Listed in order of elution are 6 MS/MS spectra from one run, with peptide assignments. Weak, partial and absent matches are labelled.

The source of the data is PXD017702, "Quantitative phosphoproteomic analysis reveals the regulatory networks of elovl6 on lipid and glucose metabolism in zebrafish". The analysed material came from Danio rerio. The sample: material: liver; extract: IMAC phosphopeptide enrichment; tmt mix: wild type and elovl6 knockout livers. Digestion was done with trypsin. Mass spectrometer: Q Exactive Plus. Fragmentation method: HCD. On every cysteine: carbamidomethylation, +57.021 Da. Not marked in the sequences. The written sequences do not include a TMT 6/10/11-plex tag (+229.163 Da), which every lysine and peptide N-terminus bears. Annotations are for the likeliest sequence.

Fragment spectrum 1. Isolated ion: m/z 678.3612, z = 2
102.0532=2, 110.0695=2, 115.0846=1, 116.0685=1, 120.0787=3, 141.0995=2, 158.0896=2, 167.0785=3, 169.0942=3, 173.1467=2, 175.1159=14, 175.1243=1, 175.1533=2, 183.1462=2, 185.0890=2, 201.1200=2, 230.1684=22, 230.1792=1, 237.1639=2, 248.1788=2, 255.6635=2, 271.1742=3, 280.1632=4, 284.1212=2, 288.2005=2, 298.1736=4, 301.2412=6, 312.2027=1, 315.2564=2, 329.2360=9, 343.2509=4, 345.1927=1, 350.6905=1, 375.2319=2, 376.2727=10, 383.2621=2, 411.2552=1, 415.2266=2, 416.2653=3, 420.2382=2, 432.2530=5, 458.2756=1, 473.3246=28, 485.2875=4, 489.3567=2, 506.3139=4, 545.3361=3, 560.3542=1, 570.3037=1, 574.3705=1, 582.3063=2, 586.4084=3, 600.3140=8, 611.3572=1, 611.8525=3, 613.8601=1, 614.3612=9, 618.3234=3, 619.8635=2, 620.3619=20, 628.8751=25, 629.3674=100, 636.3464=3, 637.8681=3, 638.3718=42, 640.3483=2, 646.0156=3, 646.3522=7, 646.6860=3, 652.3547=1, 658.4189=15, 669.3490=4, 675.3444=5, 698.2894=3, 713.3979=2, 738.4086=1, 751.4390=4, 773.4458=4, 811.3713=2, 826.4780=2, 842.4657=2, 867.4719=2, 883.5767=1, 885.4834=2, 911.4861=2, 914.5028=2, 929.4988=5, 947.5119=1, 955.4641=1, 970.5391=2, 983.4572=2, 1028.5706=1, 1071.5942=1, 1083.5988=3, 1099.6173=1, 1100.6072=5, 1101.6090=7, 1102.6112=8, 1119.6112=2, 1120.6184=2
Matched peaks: y1 = 175.1159 | y2 = 288.2005 | y3 = 375.2319 | y4 = 432.2530 | y5 = 545.3361 | y6 = 658.4189 | y7 = 773.4458 | b1 = 329.2360 | b2 = 416.2653 | b4 = 698.2894 | b5 = 811.3713 | y1-NH3 = 158.0896 | y2-NH3 = 271.1742 | y4-NH3 = 415.2266 | y8-H3PO4 = 842.4657 | y9-H3PO4 = 929.4988 | b3-H3PO4 = 485.2875 | b4-H3PO4 = 600.3140 | b5-H3PO4 = 713.3979 | b6-H3PO4 = 826.4780 | b8-H3PO4 = 970.5391 | a1 = 301.2412 | precursor-H3PO4++ = 629.3674 | precursor-H2O++ = 669.3490 | tag ion = 230.1684
Best candidate: VSS[Phospho]DLLGSLR (confident, 98%)
PTMs: phosphorylation on S3
Explained intensity: 43%
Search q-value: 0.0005
Species: Danio rerio

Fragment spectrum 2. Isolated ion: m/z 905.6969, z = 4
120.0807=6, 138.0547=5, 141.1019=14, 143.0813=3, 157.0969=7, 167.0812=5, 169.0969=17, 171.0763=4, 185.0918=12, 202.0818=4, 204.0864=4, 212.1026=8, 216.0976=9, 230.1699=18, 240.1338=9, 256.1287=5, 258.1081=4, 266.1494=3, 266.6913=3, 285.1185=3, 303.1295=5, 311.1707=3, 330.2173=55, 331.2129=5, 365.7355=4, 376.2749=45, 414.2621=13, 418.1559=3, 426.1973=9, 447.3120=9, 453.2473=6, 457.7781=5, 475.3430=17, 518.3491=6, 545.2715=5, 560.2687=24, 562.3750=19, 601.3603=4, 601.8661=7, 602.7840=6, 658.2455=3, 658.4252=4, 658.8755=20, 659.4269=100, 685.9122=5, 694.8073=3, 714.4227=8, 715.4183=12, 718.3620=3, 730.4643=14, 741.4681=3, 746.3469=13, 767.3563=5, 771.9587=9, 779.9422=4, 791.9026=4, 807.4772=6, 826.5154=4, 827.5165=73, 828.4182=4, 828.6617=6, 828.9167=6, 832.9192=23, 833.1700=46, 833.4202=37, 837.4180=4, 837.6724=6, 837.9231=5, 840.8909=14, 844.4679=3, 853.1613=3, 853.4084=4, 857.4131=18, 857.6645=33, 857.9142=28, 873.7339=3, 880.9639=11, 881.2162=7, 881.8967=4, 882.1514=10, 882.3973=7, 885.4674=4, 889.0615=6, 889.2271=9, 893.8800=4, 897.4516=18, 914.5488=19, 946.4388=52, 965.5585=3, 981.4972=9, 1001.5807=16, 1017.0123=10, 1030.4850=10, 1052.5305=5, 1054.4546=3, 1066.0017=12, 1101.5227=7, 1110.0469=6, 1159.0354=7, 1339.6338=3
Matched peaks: y1 = 376.2749 | y2 = 475.3430 | y3 = 562.3750 | y4 = 659.4269 | y4++ = 330.2173 | y5 = 730.4643 | y5++ = 365.7355 | y6 = 827.5165 | y6++ = 414.2621 | y7 = 914.5488 | y7++ = 457.7781 | y8 = 1001.5807 | b3 = 658.2455 | b6 = 1054.4546 | b10++ = 767.3563 | b11++ = 840.8909 | b13++ = 946.4388 | b15++ = 1030.4850 | b16++ = 1066.0017 | b17++ = 1101.5227 | b18++ = 1159.0354 | b3-H3PO4 = 560.2687 | b4-H3PO4 = 746.3469 | b11-H3PO4++ = 791.9026 | b13-H3PO4++ = 897.4516 | b15-H3PO4++ = 981.4972 | b16-H3PO4++ = 1017.0123 | b17-H3PO4++ = 1052.5305 | b18-H3PO4++ = 1110.0469 | PA-CO internal = 141.1019 | AA internal = 143.0813 | SP-CO internal = 157.0969 | SP-H2O internal = 167.0812 | PA internal = 169.0969 | SP internal = 185.0918 | SN internal = 202.0818 | PN internal = 212.1026 | NT internal = 216.0976 | PAA internal = 240.1338 | SPA internal = 256.1287 | AAD internal = 258.1081 | PAP internal = 266.1494 | SNT-H2O internal = 285.1185 | SNT internal = 303.1295 | PAAA internal = 311.1707 | DSNT internal = 418.1559 | PAAAD internal = 426.1973 | imm F = 120.0807 | tag ion = 230.1699
Best candidate: SCT[Phospho]WPLPRPEFPNPAAADSNTSSPAPSVK (possible, 55%); S[Phospho]CTWPLPRPEFPNPAAADSNTSSPAPSVK (possible, 45%)
Localization is not certain.
Species: Danio rerio

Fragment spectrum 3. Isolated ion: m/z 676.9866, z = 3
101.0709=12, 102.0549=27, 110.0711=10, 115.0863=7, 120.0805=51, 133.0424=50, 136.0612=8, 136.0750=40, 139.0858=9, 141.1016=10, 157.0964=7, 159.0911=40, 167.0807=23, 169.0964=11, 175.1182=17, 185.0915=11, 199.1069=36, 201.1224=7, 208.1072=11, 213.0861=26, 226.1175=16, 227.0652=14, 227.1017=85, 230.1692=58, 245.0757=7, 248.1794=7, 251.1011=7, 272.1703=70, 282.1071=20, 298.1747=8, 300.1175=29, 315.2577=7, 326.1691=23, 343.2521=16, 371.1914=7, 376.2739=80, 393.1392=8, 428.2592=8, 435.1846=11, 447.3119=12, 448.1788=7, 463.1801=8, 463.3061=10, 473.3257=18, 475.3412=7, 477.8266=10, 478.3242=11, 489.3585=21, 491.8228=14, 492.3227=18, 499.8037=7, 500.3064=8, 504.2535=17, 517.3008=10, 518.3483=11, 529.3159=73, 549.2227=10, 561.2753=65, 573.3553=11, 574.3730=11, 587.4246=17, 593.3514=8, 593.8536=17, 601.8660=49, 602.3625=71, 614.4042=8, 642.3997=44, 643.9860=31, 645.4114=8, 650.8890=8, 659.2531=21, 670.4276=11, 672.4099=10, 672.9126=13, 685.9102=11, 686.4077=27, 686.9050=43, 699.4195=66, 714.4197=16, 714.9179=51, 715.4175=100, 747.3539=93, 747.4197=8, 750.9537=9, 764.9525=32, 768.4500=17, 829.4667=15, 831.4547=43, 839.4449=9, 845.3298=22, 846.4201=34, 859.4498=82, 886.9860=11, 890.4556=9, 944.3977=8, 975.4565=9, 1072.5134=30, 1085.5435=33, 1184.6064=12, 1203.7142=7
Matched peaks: y1 = 175.1182 | y2 = 272.1703 | y5 = 659.2531 | y6 = 845.3298 | y7 = 944.3977 | b1 = 343.2521 | b3 = 529.3159 | b4 = 642.3997 | b5 = 699.4195 | b6 = 859.4498 | b8 = 1085.5435 | b9 = 1184.6064 | y4-H3PO4 = 504.2535 | y5-H3PO4 = 561.2753 | y6-H3PO4 = 747.3539 | y7-H3PO4 = 846.4201 | y8-H3PO4 = 975.4565 | y9-H3PO4 = 1072.5134 | a1 = 315.2577 | a4 = 614.4042 | a6 = 831.4547 | PEV internal = 326.1691 | imm E = 102.0549 | imm C(cam) = 133.0424 | imm Y = 136.0750 | imm W = 159.0911 | tag ion = 230.1692
Best candidate: IGEIGCPEVWGYS[Phospho]PR (confident, 99%)
PTMs: phosphorylation on S13
Explained intensity: 43%
Species: Danio rerio

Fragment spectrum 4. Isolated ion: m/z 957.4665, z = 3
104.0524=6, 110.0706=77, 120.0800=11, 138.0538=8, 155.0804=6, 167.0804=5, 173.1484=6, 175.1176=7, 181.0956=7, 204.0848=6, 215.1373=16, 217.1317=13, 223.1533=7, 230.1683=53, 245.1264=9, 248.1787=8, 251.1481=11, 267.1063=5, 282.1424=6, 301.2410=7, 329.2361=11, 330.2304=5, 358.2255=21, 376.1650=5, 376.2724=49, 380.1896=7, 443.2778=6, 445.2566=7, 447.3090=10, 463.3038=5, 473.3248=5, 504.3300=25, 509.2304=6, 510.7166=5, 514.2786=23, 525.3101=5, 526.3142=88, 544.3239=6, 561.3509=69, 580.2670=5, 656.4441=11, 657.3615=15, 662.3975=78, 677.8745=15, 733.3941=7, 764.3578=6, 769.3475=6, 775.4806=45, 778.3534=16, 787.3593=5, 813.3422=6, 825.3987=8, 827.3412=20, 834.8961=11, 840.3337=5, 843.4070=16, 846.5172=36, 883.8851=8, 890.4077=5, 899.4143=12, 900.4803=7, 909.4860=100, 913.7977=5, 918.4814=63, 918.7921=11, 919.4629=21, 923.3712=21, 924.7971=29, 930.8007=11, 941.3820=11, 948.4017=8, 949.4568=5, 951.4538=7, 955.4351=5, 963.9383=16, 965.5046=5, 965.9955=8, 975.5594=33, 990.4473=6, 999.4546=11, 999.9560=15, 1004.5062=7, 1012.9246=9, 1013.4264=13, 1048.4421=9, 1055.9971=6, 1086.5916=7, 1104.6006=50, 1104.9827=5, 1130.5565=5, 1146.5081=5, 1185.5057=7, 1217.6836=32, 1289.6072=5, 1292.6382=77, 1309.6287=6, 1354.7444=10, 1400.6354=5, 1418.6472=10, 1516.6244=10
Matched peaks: y1 = 376.2724 | y2 = 447.3090 | y3 = 504.3300 | y4 = 561.3509 | y5 = 662.3975 | y6 = 775.4806 | y7 = 846.5172 | y8 = 975.5594 | y9 = 1104.6006 | y10 = 1217.6836 | y11 = 1354.7444 | y11++ = 677.8745 | b1 = 358.2255 | b2 = 445.2566 | b7 = 840.3337 | b8 = 941.3820 | b10 = 1185.5057 | b13 = 1516.6244 | b14++ = 827.3412 | b15++ = 883.8851 | b16++ = 948.4017 | b17++ = 1012.9246 | b18++ = 1048.4421 | b19++ = 1104.9827 | y4-NH3 = 544.3239 | y9-H2O = 1086.5916 | y12-H2O++ = 733.3941 | b3-H3PO4 = 514.2786 | b8-H3PO4 = 843.4070 | b8-H2O = 923.3712 | b12-H3PO4 = 1289.6072 | b13-H3PO4 = 1418.6472 | b14-H3PO4++ = 778.3534 | b15-H3PO4++ = 834.8961 | b16-H3PO4++ = 899.4143 | b17-H3PO4++ = 963.9383 | b18-H3PO4++ = 999.4546 | b19-H3PO4++ = 1055.9971 | b20-H2O++ = 1146.5081 | a1 = 330.2304 | precursor-H3PO4+++ = 924.7971 | precursor-H2O+++ = 951.4538 | LT internal = 215.1373 | PF-CO internal = 217.1317 | HL-CO internal = 223.1533 | PF internal = 245.1264 | HL internal = 251.1481 | EH internal = 267.1063 | PFM internal = 376.1650 | EHL internal = 380.1896 | EHLE internal = 509.2304 | imm M = 104.0524 | imm H = 110.0706 | imm F = 120.0800 | tag ion = 230.1683 | b18-H3PO4++ iso1 = 999.9560 | b17++ iso1 = 1013.4264
Best candidate: QSS[Phospho]GGGGTPFMAEHLEEALTGGAK (probable, 95%)
PTMs: phosphorylation on S3
Explained intensity: 63%
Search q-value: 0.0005
Species: Danio rerio

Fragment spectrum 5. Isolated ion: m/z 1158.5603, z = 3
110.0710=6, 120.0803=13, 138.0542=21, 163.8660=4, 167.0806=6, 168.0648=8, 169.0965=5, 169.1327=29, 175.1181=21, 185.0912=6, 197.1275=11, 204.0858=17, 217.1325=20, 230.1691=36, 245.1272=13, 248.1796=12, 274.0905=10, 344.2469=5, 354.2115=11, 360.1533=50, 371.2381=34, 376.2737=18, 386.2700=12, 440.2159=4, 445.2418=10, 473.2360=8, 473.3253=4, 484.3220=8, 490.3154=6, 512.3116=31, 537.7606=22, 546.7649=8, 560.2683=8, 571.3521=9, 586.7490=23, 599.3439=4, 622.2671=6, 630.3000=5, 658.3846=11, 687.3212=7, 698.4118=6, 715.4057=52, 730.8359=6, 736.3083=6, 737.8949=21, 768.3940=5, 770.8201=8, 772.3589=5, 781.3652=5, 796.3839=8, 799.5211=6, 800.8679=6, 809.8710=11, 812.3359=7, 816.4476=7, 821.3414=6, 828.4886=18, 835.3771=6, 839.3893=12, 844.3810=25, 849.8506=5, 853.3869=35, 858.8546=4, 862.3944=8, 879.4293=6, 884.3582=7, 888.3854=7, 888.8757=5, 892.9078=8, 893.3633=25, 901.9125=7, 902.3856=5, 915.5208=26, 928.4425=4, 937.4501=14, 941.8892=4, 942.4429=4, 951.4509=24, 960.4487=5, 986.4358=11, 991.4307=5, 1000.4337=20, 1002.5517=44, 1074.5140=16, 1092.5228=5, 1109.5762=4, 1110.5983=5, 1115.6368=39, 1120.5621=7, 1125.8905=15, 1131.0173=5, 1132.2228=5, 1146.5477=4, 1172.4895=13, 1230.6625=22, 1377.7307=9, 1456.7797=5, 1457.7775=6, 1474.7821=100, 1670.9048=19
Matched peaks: y1 = 175.1181 | y3 = 371.2381 | y4 = 484.3220 | y5 = 571.3521 | y6 = 658.3846 | y7 = 715.4057 | y8 = 828.4886 | y9 = 915.5208 | y10 = 1002.5517 | y11 = 1115.6368 | y12 = 1230.6625 | y13 = 1377.7307 | y14 = 1474.7821 | y14++ = 737.8949 | y16 = 1670.9048 | b1 = 386.2700 | b5 = 796.3839 | b8 = 1172.4895 | b8++ = 586.7490 | b9++ = 622.2671 | b13++ = 736.3083 | b16++ = 858.8546 | b19++ = 1000.4337 | y3-NH3 = 354.2115 | y14-H2O = 1456.7797 | b3-H3PO4 = 512.3116 | b4-H3PO4 = 599.3439 | b5-H3PO4 = 698.4118 | b6-H2O = 879.4293 | b6-H2O++ = 440.2159 | b8-H3PO4 = 1074.5140 | b8-H3PO4++ = 537.7606 | b11-H3PO4++ = 630.3000 | b13-H3PO4++ = 687.3212 | b14-H3PO4++ = 730.8359 | b14-H2O++ = 770.8201 | b15-H3PO4++ = 781.3652 | b15-H2O++ = 821.3414 | b16-H3PO4++ = 809.8710 | b16-H2O++ = 849.8506 | b17-H3PO4++ = 853.3869 | b17-H2O++ = 893.3633 | b18-H3PO4++ = 901.9125 | b18-H2O++ = 941.8892 | b19-H3PO4++ = 951.4509 | b19-H2O++ = 991.4307 | b22-H3PO4++ = 1131.0173 | a5 = 768.3940 | precursor-H3PO4+++ = 1125.8905 | SP-H2O internal = 167.0806 | PV-CO internal = 169.1327 | SP internal = 185.0912 | PV internal = 197.1275 | PF-CO internal = 217.1325 | PF internal = 245.1272 | PFD internal = 360.1533 | PFDL internal = 473.2360 | PFDLS internal = 560.2683 | imm F = 120.0803 | tag ion = 230.1691 | y14-H2O iso1 = 1457.7775
Best candidate: RGS[Phospho]SVTCDAGGGGSTGSPVPFDLSSIGSSLPVR (possible, 40%); RGS[Phospho]SVTCDAGGGGSTGSPVPFDLSSLGSSLPVR (possible, 40%); RGSS[Phospho]VTCDAGGGGSTGSPVPFDLSSIGSSLPVR (unlikely, 15%)

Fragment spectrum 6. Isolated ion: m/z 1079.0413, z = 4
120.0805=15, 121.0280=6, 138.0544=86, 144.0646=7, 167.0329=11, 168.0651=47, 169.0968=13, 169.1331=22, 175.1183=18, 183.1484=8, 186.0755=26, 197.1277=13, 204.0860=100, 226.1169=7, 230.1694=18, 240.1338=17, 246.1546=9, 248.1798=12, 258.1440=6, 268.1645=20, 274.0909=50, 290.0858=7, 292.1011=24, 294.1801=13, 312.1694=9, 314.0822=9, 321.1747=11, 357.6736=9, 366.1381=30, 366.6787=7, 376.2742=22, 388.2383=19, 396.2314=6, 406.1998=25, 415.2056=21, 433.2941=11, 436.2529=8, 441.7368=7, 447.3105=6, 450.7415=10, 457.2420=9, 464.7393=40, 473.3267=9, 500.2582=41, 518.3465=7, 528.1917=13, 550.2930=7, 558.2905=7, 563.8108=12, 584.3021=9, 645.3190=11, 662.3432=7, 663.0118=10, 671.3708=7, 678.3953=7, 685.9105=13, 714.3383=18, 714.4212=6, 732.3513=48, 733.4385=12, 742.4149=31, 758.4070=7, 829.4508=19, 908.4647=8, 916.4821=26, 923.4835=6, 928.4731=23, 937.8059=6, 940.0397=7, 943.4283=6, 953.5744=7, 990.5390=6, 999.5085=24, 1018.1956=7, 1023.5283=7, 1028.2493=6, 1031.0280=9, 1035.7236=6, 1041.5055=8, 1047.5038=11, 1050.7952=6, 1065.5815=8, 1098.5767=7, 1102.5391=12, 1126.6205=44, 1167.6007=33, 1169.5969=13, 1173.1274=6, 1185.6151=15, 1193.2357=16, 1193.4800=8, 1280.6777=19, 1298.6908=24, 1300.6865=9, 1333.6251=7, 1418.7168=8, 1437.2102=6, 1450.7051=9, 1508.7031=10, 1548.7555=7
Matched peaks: y1 = 175.1183 | y2 = 246.1546 | y7 = 742.4149 | y8 = 829.4508 | y9 = 916.4821 | y11 = 1126.6205 | y11++ = 563.8108 | y15 = 1548.7555 | y18++ = 908.4647 | b2 = 388.2383 | b4 = 645.3190 | b5 = 732.3513 | b7 = 928.4731 | b8 = 999.5085 | b9 = 1098.5767 | b10 = 1185.6151 | b11 = 1298.6908 | b5-H2O = 714.3383 | b10-H2O = 1167.6007 | b11-H2O = 1280.6777 | AVS-H2O internal = 240.1338 | AVS internal = 258.1440 | PVA internal = 268.1645 | PPV internal = 294.1801 | PPVY internal = 457.2420 | PPVYT internal = 558.2905 | PPVYTL internal = 671.3708 | tag ion = 230.1694
Best candidate: SAPCSPVAVSIPPVYTLSSSTS[Phospho]PGITSSM[Oxidation]PLSSPSQALAR (unlikely, 35%); SAPCSPVAVSIPPVY[Phospho]TLSSSTSPGITSSM[Oxidation]PLSSPSQALAR (unlikely, 15%); SAPCSPVAVSIPPVYTLS[Phospho]SSTSPGITSSM[Oxidation]PLSSPSQALAR (unlikely, 10%); SAPCSPVAVSIPPVYTLSS[Phospho]STSPGITSSM[Oxidation]PLSSPSQALAR (unlikely, 10%)
Localization is not certain.